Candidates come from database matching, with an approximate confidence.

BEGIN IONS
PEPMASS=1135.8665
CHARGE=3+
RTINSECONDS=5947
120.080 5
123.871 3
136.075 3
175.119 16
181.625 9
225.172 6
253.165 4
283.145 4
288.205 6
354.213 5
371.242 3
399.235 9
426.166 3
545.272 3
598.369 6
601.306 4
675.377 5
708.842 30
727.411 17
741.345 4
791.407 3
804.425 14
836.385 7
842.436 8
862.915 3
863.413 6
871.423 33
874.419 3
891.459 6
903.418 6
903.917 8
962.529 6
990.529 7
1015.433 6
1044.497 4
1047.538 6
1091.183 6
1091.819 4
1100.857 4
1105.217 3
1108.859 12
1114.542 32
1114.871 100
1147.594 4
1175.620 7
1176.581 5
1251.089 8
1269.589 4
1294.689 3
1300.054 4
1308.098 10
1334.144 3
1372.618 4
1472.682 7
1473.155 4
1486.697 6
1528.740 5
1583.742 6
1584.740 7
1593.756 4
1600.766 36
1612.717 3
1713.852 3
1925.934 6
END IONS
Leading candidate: RLEYLESVGQFYDLPDSERSDDEINM[+15.9949]LR
Match probability: 99%
Mods: oxidation on M26 | Chemical formula: C146H225N39O53S | Precursor error: -1.6 ppm | Bonds covered: 14 of 27 | Protein: (thale cress) hypothetical protein (At2g30710, A0A178VNP5) | Residues: 175-202 | Taxon: Arabidopsis thaliana | Observed mass: 3404.578 Da | Residues the ladder does not order: R1-E3, Y4-L5, F11-D13, P15-D16, S17-D22, I24-M26
Matched peaks: {"imm(F)": 120.080, "imm(Y)": 136.075, "y1": 175.119, "b2-NH3": 253.165, "y2": 288.205, "a3": 371.242, "b3": 399.235, "int. FYD": 426.166, "b4-NH3": 545.272, "y5-CH4SO": 598.369, "b5": 675.377, "y6-CH4SO": 727.411, "y6": 791.407, "b6": 804.425, "y7-CH4SO": 842.436, "y15-CH4SO^2": 871.423, "b7": 891.459, "y15^2": 903.418, "y15^2 isotope": 903.917, "a8": 962.529, "b8": 990.529, "y9-CH4SO": 1044.497, "b9": 1047.538, "prec-CH4SO^3": 1114.542, "prec-CH4SO^3 isotope": 1114.871, "b10": 1175.620, "b22^2": 1308.098, "b23^2": 1372.618, "b13-NH3": 1583.742, "b13-NH3 isotope": 1584.740, "b13": 1600.766, "b14": 1713.852, "b16": 1925.934}

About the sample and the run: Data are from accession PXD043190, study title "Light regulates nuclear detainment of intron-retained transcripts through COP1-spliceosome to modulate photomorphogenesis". The sample material stems from Arabidopsis thaliana. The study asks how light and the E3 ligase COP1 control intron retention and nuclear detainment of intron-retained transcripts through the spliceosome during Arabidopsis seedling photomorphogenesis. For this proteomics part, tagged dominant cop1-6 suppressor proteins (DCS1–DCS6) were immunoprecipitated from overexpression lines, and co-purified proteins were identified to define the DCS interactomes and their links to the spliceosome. The sample: genotype: DCS3 overexpression (HA tag); treatment: immunoprecipitation bait DCS3 (HA tag). For digestion, trypsin was used. The spectra come from Orbitrap Fusion, and fragmentation was by HCD.